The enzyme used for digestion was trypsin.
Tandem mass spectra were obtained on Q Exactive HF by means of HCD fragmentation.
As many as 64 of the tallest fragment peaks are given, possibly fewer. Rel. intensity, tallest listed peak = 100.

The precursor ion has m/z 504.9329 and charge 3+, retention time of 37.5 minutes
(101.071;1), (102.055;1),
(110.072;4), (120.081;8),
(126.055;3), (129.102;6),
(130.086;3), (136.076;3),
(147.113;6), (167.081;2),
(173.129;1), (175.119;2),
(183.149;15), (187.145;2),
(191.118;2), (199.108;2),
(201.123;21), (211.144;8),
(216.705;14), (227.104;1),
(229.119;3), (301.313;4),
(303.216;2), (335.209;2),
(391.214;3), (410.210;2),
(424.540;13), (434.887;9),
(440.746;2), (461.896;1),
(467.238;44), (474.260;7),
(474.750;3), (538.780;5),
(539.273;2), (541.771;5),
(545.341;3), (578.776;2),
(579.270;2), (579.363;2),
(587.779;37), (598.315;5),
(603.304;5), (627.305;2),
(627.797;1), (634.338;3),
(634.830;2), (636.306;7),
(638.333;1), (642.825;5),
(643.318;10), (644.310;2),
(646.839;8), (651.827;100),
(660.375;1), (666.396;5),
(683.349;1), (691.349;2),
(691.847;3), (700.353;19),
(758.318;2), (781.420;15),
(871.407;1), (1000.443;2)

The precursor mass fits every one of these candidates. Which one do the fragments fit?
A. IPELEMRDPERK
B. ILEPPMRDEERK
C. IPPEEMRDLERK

Result: C, IPPEEMRDLERK. Matching the b and y ions to the spectrum gives 5 for A, 3 for B and 10 for C.

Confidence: confident, 99%
Ion assignments: 102.055 immonium E; 129.102 y1-18; 130.086 y1-17; 147.113 y1; 183.149 a2; 199.108 int PE-28; 201.123 int DL-28; 211.144 b2; 227.104 int PE; 229.119 int DL; 303.216 y2; 434.887 y10^3; 467.238 y11^3; 474.260 y7^2; 538.780 y8^2; 545.341 y4; 603.304 y9^2; 642.825 y10-18^2; 643.318 y10-17^2; 651.827 y10^2; 660.375 y5; 691.349 y11-18^2; 691.847 y11-17^2; 700.353 y11^2; 758.318 int PEEMRD